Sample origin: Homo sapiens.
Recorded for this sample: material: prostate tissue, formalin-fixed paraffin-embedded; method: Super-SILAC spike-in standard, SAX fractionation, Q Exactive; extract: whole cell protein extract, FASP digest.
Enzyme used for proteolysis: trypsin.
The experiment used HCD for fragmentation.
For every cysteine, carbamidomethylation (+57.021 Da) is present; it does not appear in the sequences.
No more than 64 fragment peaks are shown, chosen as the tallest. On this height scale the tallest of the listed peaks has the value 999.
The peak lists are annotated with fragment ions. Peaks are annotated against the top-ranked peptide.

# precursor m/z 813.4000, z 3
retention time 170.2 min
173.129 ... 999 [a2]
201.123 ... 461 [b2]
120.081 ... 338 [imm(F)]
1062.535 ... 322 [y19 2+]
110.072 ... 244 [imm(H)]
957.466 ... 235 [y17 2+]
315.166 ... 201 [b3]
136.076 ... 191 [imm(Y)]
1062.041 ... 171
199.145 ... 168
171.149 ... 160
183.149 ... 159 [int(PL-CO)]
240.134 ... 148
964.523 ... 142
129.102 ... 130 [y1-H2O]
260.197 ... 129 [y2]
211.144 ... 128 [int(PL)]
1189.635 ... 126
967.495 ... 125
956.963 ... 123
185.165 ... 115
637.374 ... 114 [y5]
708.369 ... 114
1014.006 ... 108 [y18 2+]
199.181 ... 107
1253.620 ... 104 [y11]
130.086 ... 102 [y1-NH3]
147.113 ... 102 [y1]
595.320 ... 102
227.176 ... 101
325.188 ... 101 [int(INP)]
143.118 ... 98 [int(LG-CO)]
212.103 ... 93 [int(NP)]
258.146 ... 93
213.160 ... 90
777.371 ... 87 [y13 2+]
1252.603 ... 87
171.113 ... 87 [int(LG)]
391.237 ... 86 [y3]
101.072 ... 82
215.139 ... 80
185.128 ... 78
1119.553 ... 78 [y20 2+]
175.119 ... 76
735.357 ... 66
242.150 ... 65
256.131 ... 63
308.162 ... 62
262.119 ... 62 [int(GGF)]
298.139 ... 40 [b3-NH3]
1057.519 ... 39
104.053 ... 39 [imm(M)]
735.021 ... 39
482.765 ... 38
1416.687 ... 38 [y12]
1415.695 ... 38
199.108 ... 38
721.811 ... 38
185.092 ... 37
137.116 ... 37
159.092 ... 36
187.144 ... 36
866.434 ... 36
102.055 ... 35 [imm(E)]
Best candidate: SINPLGGFVHYGEVTN[Deamidated]DFVMLK
Confidence in the match: very likely
Calculated monoisotopic mass: 2437.1988 Da
Error: -8.4 ppm
Matched intensity: 62%
From protein: Large ribosomal subunit protein uL3 (RPL3, P39023)